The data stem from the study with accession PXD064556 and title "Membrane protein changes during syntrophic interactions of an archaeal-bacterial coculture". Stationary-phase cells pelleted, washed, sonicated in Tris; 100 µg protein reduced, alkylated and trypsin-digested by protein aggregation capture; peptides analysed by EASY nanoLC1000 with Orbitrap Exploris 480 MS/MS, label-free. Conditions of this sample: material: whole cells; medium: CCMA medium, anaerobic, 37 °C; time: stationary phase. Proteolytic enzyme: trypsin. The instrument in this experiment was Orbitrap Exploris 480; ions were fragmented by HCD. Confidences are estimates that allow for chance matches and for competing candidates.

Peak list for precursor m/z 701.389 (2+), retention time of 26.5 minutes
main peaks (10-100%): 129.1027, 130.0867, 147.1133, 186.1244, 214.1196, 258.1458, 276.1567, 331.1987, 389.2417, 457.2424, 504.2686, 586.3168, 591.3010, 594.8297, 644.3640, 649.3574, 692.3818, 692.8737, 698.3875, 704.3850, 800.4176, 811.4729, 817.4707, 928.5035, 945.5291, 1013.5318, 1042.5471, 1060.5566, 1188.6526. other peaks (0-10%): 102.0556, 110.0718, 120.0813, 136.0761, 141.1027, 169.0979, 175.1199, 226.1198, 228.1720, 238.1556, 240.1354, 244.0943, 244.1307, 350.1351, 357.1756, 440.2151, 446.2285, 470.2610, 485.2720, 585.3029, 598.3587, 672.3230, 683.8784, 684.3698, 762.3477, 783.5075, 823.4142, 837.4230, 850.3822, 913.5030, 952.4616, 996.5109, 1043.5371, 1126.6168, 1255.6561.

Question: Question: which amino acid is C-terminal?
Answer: Lysine, K.

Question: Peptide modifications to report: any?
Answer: No reportable modification.

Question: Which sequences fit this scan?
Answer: NVKDQLISDIEK
P(correct): 99%

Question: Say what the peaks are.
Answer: 147.11: y1 | 276.16: y2 | 389.24: y3 | 504.27: y4 | 591.30: y5 | 704.39: y6 | 817.47: y7 | 945.53: y8 | 1060.56: y9 | 1188.65: y10 | 594.83: y10++ | 644.36: y11++ | 214.12: b2 | 457.24: b4 | 585.30: b5 | 698.39: b6 | 811.47: b7 | 1013.53: b9 | 1126.62: b10 | 1255.66: b11 | 129.10: y1-H2O | 130.09: y1-NH3 | 258.15: y2-H2O | 928.50: y8-NH3 | 1042.55: y9-H2O | 1043.54: y9-NH3 | 586.32: y10-NH3++ | 440.22: b4-NH3 | 996.51: b9-NH3 | 186.12: a2 | 692.38: parent-H2O++ | 692.87: parent-NH3++ | 228.17: internal-VK | 244.09: internal-DQ | 244.13: internal-KD | 357.18: internal-DQL | 470.26: internal-DQLI | 485.27: internal-KDQL | 102.06: immonium E

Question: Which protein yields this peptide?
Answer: Transcriptional regulator, TetR family (DVU_2582, Q728M1, Nitratidesulfovibrio vulgaris), residues 55 to 66.

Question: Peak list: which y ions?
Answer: y1, y2, y3, y4, y5, y6, y7, y8, y9, y10 and y11.

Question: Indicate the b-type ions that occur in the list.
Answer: b2, b4, b5, b6, b7, b9, b10 and b11.